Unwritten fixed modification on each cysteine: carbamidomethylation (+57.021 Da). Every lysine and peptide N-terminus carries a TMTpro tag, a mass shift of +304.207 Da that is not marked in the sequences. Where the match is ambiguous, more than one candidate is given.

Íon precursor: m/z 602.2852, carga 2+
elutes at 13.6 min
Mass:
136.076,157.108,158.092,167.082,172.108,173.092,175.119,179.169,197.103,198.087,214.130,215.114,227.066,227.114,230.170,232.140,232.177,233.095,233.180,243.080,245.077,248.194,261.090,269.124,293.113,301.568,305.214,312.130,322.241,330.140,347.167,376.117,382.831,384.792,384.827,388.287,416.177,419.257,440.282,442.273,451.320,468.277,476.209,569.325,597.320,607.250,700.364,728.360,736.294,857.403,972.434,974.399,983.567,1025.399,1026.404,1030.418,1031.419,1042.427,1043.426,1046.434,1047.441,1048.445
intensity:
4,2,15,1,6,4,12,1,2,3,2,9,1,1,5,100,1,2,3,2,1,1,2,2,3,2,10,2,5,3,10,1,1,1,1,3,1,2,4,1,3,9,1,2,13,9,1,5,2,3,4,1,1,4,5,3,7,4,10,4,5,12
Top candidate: YEMEDGR
Chance of being right: 99%
Modifications: only the fixed ones
Precursor error: -0.3 ppm
Bonds covered: 6 of 6
Measured neutral mass: 1202.556 Da
Order not fixed by the main ion series: none
Peaks accounted for: 175.119 [y(1)], 232.140 [y(2)], 347.167 [y(3)], 476.209 [y(4)], 607.250 [y(5)], 736.294 [y(6)], 468.277 [b(1)], 597.320 [b(2)], 728.360 [b(3)], 857.403 [b(4)], 972.434 [b(5)], 157.108 [y(1)-H2O], 158.092 [y(1)-NH3], 214.130 [y(2)-H2O], 215.114 [y(2)-NH3], 330.140 [y(3)-NH3], 440.282 [a(1)], 569.325 [a(2)], 700.364 [a(3)], 227.066 [ED-H2O internal], 233.095 [EM-CO internal], 243.080 [EM-H2O internal], 245.077 [ED internal], 261.090 [EM internal], 376.117 [MED internal], 136.076 [imm. Y], 305.214 [tag ion]

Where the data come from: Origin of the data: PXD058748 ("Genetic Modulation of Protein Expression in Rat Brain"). Source organism: Rattus norvegicus. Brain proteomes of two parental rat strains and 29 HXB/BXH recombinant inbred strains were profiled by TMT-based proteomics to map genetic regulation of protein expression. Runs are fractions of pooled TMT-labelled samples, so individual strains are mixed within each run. Sample conditions: material: whole brain. The peptides result from digestion with trypsin. Fragmentation by HCD; spectra measured on Orbitrap Fusion.